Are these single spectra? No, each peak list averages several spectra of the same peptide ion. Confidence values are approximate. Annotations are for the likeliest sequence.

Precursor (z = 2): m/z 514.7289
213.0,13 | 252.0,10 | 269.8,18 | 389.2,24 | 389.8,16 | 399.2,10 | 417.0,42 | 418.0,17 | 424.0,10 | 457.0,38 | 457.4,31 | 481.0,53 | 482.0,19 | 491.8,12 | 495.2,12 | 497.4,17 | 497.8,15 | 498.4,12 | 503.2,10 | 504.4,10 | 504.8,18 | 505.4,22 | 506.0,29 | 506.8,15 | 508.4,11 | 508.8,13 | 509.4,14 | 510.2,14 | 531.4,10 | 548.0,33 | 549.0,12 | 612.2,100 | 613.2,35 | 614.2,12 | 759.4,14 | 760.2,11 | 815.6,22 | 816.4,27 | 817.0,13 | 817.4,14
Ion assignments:
b2+	213.0
b3-H2O+	252.0
b3+	269.8
b4+	417.0
y3+	424.0
y8++	457.0
y4+	481.0
y4+ isotope	482.0
b5+	548.0
b5+ isotope	549.0
y5+	612.2
y5+ isotope	613.2
y7+	816.4
Top hit: DPGFMGNYK
Posterior probability: 0.99
Chemical formula: C46H65N11O14S | Theoretical neutral mass: 1027.4433 Da | Cleavages seen: 6 of 8 | Order not fixed by the main ion series: N7-K9

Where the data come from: The origin of the sample is Danio rerio. Ion dissociation was performed by CID. Fragment tolerance: 0.5 m/z.